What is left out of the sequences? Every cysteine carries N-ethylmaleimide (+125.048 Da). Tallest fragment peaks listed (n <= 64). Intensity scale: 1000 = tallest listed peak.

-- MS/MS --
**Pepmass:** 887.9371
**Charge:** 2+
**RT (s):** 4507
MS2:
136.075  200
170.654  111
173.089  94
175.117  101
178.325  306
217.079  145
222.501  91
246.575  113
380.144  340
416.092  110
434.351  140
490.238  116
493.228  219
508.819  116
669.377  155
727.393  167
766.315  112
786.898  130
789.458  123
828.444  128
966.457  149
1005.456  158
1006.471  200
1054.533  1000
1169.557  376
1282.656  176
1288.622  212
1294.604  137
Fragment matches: y6 727.393; y7 +T 828.444; y9 +PE 1054.533; y10 +D 1169.557; y11 +L 1282.656; b2 +SE 217.079; b3 +Y 380.144; b4 +L 493.228; immonium Y 136.075
Candidate sequences:
* SEYLLDPETPLRNPM (prob. 99%)
Modifications: none
Formula: C78H123N19O26S
Theoretical neutral mass: 1773.8607 Da
Intensity explained: 51%
Bonds covered: 7 of 14
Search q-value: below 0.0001
Cleavage: one end was not made by the enzyme
Order not shown by the fragments: S1-E2, P7-E8, P10-M15

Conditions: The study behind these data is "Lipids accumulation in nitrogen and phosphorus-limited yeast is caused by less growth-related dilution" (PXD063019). Organisms in this study: Yarrowia lipolytica and Rhodotorula toruloides. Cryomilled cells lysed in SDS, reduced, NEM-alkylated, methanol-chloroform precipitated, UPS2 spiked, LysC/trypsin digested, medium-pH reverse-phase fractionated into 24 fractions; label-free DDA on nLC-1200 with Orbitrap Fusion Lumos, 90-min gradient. Sample details: strain: IFO0880; material: cells; method: label-free data-dependent acquisition, Orbitrap Fusion Lumos. The peptides result from digestion with trypsin. The fragments were produced by HCD.